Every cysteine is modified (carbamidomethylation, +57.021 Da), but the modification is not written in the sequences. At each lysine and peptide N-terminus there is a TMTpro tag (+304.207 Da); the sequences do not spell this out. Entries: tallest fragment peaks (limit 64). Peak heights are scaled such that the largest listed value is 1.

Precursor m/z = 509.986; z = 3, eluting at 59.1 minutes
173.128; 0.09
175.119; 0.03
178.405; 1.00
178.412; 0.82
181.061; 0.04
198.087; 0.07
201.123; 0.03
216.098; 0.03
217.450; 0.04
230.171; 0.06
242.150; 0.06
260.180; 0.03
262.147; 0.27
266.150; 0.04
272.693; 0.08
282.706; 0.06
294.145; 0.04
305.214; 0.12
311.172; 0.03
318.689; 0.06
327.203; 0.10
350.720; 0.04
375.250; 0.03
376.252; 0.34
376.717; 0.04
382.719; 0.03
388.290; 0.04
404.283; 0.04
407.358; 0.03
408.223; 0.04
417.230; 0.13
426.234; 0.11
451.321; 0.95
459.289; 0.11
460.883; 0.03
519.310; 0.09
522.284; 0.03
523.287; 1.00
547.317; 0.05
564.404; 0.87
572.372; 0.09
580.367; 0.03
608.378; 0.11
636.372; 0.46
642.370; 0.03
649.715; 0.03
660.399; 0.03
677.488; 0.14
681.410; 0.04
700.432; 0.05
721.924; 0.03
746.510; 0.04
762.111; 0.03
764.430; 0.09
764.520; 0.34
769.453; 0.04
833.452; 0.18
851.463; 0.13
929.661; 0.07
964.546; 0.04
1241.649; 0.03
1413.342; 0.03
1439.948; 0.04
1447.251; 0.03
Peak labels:
451.321: y1 +K
564.404: y2 +L
282.706: y2^2+
677.488: y3 +L
764.520: y4 +S
376.252: b1 +A
523.287: b2 +M(+15.99)
636.372: b3 +L
764.430: b4 +Q
851.463: b5 +S
964.546: b6 +L
746.510: y4-18
459.289: b2-64
572.372: b3-64
700.432: b4-64
833.452: b5-18
608.378: a3
173.128: SL-28 internal
198.087: QS-18 internal
201.123: SL internal
216.098: QS internal
242.150: LQ internal
305.214: tag ion
Suggested sequence: AM(+15.99)LQSLLK - confident, 99%
Elemental formula: C56[13C]14H124N12[15N]4O18S | Calculated monoisotopic mass: 1526.9351 Da | Explained intensity: 58% | Backbone bonds with an ion: 7 of 7 | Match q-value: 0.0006 | Protein match: Unconventional myosin-VI (MYO6, Q9UM54) | Species: Homo sapiens | Observed mass: 1526.936 Da | Order taken from the database: none

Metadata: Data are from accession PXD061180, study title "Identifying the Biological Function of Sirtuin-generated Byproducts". Material from Homo sapiens was analysed. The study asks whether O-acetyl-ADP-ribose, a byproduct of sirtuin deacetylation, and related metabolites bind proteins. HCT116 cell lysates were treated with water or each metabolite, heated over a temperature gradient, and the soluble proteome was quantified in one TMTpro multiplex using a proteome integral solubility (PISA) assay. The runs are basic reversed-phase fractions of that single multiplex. Sample details: strain: HCT116; material: cell lysate; extract: soluble fraction after 48-58 °C heat gradient; multiplexed treatments: water control, O-acetyl-ADP-ribose, ADP-ribose, nicotinamide, NAD, AMP (1 mM each). Proteins were cut into peptides with trypsin. MS instrument: Orbitrap Fusion Lumos | fragmentation: HCD.